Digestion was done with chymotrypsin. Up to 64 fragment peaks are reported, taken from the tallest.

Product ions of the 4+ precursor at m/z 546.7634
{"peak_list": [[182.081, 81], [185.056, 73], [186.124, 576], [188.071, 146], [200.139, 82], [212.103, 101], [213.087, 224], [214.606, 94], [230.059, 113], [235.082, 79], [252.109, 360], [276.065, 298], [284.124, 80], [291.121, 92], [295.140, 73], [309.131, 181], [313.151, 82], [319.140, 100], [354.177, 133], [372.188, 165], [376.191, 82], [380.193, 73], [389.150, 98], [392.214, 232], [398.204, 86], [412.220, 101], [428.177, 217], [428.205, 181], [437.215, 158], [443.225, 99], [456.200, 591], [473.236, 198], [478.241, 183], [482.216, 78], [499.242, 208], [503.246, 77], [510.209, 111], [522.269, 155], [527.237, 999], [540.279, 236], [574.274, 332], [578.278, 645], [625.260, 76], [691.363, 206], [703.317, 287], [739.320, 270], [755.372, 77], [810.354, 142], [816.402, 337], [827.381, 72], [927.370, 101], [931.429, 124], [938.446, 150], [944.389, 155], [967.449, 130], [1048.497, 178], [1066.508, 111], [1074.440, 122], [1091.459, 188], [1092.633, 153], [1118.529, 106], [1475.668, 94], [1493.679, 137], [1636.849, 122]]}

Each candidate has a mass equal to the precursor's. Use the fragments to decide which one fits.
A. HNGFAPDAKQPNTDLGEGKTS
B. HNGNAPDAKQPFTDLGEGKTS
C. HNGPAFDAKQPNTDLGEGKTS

Select A (HNGFAPDAKQPNTDLGEGKTS). b and y ions that find a matching peak: 13 for A, 7 for B and 11 for C.

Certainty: almost certain
Peak annotations:
527.24  b5
578.28  y6
456.20  b4
186.12  internal GK
252.11  b2
739.32  b7
540.28  internal PDAKQ
392.21  y4
213.09  internal PD
428.18  internal PNTD
499.24  a5
691.36  y7
428.21  a4
309.13  b3
1048.50  b10-H2O
372.19  internal GEGK
938.45  b9
810.35  b8
1493.68  b14
1066.51  b10
510.21  b5-NH3
1118.53  y11
412.22  internal PDAK
212.10  internal PN
319.14  internal NGF
443.23  internal DAKQ
1475.67  b14-H2O
291.12  b3-H2O
200.14  internal AK
313.15  internal PNT
284.12  internal APD
235.08  b2-NH3
503.25  y5-H2O
295.14  internal PNT-H2O